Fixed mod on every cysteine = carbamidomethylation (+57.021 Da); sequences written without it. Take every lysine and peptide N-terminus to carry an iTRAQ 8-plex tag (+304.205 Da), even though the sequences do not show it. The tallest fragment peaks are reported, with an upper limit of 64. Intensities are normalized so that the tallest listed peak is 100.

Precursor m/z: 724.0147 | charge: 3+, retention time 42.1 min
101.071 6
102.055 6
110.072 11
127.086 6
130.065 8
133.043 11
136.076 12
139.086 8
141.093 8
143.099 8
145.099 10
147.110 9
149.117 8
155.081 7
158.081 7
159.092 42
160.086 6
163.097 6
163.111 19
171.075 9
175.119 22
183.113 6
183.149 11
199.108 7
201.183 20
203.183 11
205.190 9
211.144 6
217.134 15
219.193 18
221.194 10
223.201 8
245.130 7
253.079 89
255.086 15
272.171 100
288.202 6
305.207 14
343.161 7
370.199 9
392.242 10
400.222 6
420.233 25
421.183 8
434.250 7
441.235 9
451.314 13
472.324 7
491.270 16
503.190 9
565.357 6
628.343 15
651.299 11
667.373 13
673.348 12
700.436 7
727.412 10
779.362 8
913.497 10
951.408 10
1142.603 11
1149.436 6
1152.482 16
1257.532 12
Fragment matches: 272.17 [y2] | 159.09 [imm W] | 175.12 [y1] | 628.34 [y5] | 667.37 [b3] | 1257.53 [b8] | 133.04 [imm C(cam)] | 913.50 [y7] | 392.24 [b1] | 727.41 [y6] | 102.06 [imm E] | 101.07 [imm Q]
Top hit: SFQCEDGEWVIQDPR
ID confidence: confident, 99%
Modifications: only the fixed ones
Precursor error: +5.5 ppm
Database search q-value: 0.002
From protein: Uncharacterized protein (C7M84_019121, A0A3R7NP48)
Residues: 538-552
Organism: Penaeus vannamei
Stretches of unproven order: F2-Q3, C4-E8, I11-D13

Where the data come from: Organism of origin: Penaeus vannamei. Recorded for this sample: material: hepatopancreas; treatment: white spot syndrome virus infection; time: 12 h post infection. Digestion enzyme: trypsin. Acquisition was done on Q Exactive HF.